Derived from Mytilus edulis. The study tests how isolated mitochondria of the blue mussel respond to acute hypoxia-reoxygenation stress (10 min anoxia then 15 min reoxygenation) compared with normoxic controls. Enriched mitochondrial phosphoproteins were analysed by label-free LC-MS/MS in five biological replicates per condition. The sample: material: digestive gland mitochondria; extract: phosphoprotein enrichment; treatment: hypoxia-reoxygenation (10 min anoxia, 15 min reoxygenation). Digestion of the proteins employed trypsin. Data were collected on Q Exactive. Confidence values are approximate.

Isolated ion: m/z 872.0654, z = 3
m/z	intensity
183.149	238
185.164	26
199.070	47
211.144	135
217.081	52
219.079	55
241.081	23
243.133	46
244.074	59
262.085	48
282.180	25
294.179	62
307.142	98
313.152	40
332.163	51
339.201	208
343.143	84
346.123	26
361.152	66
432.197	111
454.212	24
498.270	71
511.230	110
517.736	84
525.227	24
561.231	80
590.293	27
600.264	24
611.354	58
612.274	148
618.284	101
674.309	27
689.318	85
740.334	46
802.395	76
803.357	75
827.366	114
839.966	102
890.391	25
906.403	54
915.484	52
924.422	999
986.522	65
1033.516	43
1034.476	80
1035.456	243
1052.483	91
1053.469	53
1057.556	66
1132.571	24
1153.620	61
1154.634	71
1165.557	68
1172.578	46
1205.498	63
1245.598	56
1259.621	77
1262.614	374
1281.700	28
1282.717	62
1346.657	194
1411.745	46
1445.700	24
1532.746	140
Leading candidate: C(cam)TVAELESEEGFPIQPSQTGFC(cam)K
Probability correct: 99%
Not ruled out: none close
Elemental formula: C112H172N28O40S2
Calculated mass: 2613.1727 Da
Error: +0.6 ppm
Share of listed intensity explained: 70%
Bonds covered: 18 of 22
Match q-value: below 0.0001
Protein: ARRB (MEDL_37092, A0A8S3SSM3)
Location: 263-285
Matched peaks: 307.142: y2+; 454.212: y3+; 511.230: y4+; 612.274: y5+; 740.334: y6+; 827.366: y7+; 924.422: y8+; 1052.483: y9+; 1165.557: y10+; 1262.614: y11+; 906.403: y16++; 262.085: b2+; 361.152: b3+; 432.197: b4+; 561.231: b5+; 674.309: b6+; 803.357: b7+; 890.391: b8+; 1205.498: b11+; 1034.476: y9-H2O+; 1035.456: y9-NH3+; 517.736: y9-H2O++; 1245.598: y11-NH3+; 244.074: b2-H2O+; 343.143: b3-H2O+; 183.149: internal PI-CO; 199.070: internal ES-H2O; 211.144: internal PI; 217.081: internal ES; 243.133: internal EL; 313.152: internal QPS; 339.201: internal PIQ; 346.123: internal ESE; 618.284: internal PSQTGF